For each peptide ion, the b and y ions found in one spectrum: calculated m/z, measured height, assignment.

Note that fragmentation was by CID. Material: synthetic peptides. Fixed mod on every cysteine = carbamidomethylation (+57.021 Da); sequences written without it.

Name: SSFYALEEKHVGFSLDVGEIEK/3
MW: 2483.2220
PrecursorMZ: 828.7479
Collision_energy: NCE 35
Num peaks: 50
259.645 1 y4++
276.155 4 y2+
288.155 3 y5++
322.140 7 b3+
337.690 1 y6++
389.239 8 y3+
395.203 3 y7++
485.203 8 b4+
495.261 4 y9++
518.282 4 y4+
528.256 5 b9++
556.240 14 b5+
568.795 4 y10++
575.304 23 y5+
597.306 38 y11++
646.840 48 y12++
669.324 14 b6+
674.372 56 y6+
715.370 32 y13++
748.364 30 b13++
779.417 47 y14++
789.399 42 y7+
791.880 41 b14++
798.367 29 b7+
843.938 29 y15++
848.422 10 b15++
902.483 25 y8+
905.936 55 b16++
908.460 55 y16++
927.409 22 b8+
955.470 14 b17++
965.002 77 y17++
983.981 10 b18++
989.515 42 y9+
1000.520 100 y18++
1048.502 23 b19++
1055.504 11 b9+
1082.052 71 y19++
1105.044 12 b20++
1136.583 19 y10+
1155.586 21 y20++
1169.566 22 b21++
1192.563 4 b10+
1193.605 92 y11+
1199.102 3 y21++
1291.632 4 b11+
1292.673 16 y12+
1348.653 1 b12+
1429.732 10 y13+
1495.722 1 b13+

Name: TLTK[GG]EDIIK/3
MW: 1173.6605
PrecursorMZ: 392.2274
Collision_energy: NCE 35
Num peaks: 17
147.113 3 y1+
187.144 31 y3++
215.139 19 b2+
244.658 1 y4++
260.197 4 y2+
279.666 2 b4++
316.187 1 b3+
344.187 3 b5++
373.281 23 y3+
430.248 6 y6++
458.243 2 b7++
480.772 100 y7++
488.308 6 y4+
514.785 2 b8++
537.314 4 y8++
558.325 1 b4+
617.350 5 y5+

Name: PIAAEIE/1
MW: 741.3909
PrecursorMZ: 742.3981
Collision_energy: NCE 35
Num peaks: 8
211.144 1 b2+
261.145 3 y2+
282.181 11 b3+
353.218 11 b4+
461.224 2 y4+
482.261 73 b5+
532.261 7 y5+
595.345 100 b6+

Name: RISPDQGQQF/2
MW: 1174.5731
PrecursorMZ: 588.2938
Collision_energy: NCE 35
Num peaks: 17
270.192 7 b2+
294.145 11 y2+
357.224 29 b3+
377.696 2 b7++
422.203 2 y3+
441.725 16 b8++
454.277 2 b4+
479.225 10 y4+
505.754 100 b9++
569.304 69 b5+
607.283 3 y5+
697.363 19 b6+
754.384 7 b7+
819.363 20 y7+
882.443 27 b8+
906.395 7 y8+
1010.501 7 b9+

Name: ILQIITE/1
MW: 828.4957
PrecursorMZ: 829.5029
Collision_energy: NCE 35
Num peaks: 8
249.108 1 y2+
355.234 33 b3+
468.318 58 b4+
475.276 4 y4+
581.402 100 b5+
603.335 8 y5+
682.450 48 b6+
716.419 6 y6+

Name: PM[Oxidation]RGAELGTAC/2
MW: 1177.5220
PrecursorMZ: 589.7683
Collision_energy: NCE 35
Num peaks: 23
179.048 30 y1+
245.095 3 b2+
250.086 35 y2+
329.652 3 b6++
351.133 9 y3+
386.195 3 b7++
401.197 5 b3+
408.155 18 y4+
414.705 8 b8++
458.218 3 b4+
465.229 29 b9++
500.748 54 b10++
521.239 30 y5+
529.255 20 b5+
541.242 48 y10++
650.281 9 y6+
658.298 46 b6+
771.382 65 b7+
778.340 2 y8+
828.403 21 b8+
929.451 43 b9+
934.441 7 y9+
1000.488 100 b10+

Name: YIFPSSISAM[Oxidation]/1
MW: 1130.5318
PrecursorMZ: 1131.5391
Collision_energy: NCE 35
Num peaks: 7
608.308 2 b5+
695.340 3 b6+
708.323 100 y7+
808.424 20 b7+
855.392 54 y8+
895.456 6 b8+
966.493 20 b9+

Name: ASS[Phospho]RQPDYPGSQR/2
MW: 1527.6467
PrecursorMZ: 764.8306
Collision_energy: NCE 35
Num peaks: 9
544.284 7 y5+
602.297 8 y10++
610.234 4 b5+
685.796 5 y11++
707.287 100 b6+
822.314 12 b7+
919.427 8 y8+
985.378 3 b8+
1047.485 1 y9+

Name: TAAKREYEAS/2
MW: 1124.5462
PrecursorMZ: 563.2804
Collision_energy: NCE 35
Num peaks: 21
173.092 11 b2+
177.087 2 y2+
244.129 5 b3+
264.666 3 b5++
306.130 2 y3+
372.224 2 b4+
410.719 7 b7++
441.719 5 y7++
469.193 3 y4+
475.241 66 b8++
477.238 62 y8++
510.759 100 b9++
512.757 17 y9++
528.325 10 b5+
657.368 12 b6+
754.337 19 y6+
820.431 18 b7+
882.432 9 y7+
949.474 13 b8+
953.469 23 y8+
1020.511 3 b9+

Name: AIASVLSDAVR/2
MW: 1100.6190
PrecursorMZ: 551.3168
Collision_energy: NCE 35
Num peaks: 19
175.119 6 y1+
185.128 10 b2+
256.166 6 b3+
274.187 8 y2+
343.198 8 b4+
345.224 27 y3+
423.738 4 y8++
442.266 39 b5+
459.256 12 y9++
460.251 24 y4+
515.798 10 y10++
642.382 12 b7+
660.367 100 y6+
757.409 4 b8+
759.436 22 y7+
828.446 6 b9+
846.468 18 y8+
917.505 35 y9+
927.515 10 b10+

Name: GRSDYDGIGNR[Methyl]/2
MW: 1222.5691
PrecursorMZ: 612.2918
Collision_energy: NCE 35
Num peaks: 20
189.135 4 y1+
214.130 2 b2+
301.162 1 b3+
360.199 5 y3+
416.189 32 b4+
461.207 1 b9++
473.283 1 y4+
505.731 1 y9++
530.305 100 y5+
579.252 9 b5+
583.781 1 y10++
645.331 7 y6+
694.279 95 b6+
751.301 3 b7+
808.395 35 y7+
864.385 8 b8+
921.406 4 b9+
923.422 3 y8+
1010.454 10 y9+
1035.449 11 b10+

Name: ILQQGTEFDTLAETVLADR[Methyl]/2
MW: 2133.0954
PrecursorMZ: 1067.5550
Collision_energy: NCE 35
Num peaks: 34
355.234 4 b3+
375.199 10 y3+
483.293 7 b4+
488.283 26 y4+
540.314 4 b5+
587.351 13 y5+
641.362 4 b6+
688.399 41 y6+
770.404 14 b7+
817.441 45 y7+
826.412 2 y15++
888.479 91 y8+
890.442 25 y16++
917.473 16 b8+
954.471 50 y17++
1001.563 38 y9+
1011.013 7 y18++
1032.500 20 b9+
1102.610 38 y10+
1133.547 10 b10+
1217.637 74 y11+
1246.631 26 b11+
1317.668 16 b12+
1364.706 100 y12+
1446.711 15 b13+
1493.748 40 y13+
1547.759 7 b14+
1594.796 23 y14+
1646.827 6 b15+
1651.817 49 y15+
1759.911 11 b16+
1779.876 14 y16+
1830.948 3 b17+
1945.975 4 b18+

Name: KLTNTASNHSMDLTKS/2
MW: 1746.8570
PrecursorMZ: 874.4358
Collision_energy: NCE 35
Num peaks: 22
335.193 7 y3+
343.234 4 b3+
448.277 18 y4+
457.277 3 b4+
484.251 3 b9++
558.325 2 b5+
563.304 12 y5+
593.288 4 b11++
595.777 1 y11++
629.362 10 b6+
646.301 2 y12++
650.801 30 b12++
694.344 10 y6+
703.322 3 y13++
707.343 23 b13++
716.394 8 b7+
753.846 37 y14++
757.867 52 b14++
781.376 20 y7+
810.388 38 y15++
821.914 100 b15++
830.437 21 b8+

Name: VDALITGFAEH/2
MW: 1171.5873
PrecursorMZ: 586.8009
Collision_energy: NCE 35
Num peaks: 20
215.103 6 b2+
285.119 2 y2+
286.140 15 b3+
356.156 7 y3+
399.224 21 b4+
479.753 6 y9++
503.225 11 y4+
512.308 47 b5+
537.267 5 y10++
560.246 47 y5+
613.356 13 b6+
661.294 100 y6+
670.377 7 b7+
774.378 60 y7+
817.445 6 b8+
887.462 9 y8+
888.483 6 b9+
958.499 12 y9+
1017.525 2 b10+
1073.526 2 y10+